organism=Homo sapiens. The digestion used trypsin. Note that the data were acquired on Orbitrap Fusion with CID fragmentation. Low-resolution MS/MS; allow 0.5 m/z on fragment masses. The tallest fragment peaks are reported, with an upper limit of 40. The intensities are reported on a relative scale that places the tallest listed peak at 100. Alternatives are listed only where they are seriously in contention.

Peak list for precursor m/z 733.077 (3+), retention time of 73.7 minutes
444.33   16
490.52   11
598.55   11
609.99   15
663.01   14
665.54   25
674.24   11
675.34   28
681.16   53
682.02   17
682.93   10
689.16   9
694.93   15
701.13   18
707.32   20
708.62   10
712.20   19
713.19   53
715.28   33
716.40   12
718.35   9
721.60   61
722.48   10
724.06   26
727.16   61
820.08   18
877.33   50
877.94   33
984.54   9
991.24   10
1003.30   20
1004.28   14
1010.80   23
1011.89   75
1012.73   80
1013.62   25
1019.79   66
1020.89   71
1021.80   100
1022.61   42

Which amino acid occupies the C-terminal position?
R = arginine.

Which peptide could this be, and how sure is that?
[TMTpro]-LK[TMTpro]ESEEANEDLRR, probability 99%

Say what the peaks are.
{"y3": 444.33, "b3++": 490.52, "b5++": 598.55, "y10++": 609.99, "b6++": 663.01, "y11++": 674.24, "b12+++": 675.34, "precursor-H2O+++": 727.16, "b9++": 820.08, "b10++": 877.33, "b12++": 1011.89}

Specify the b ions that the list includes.
b3, b5, b6, b9, b10 and b12.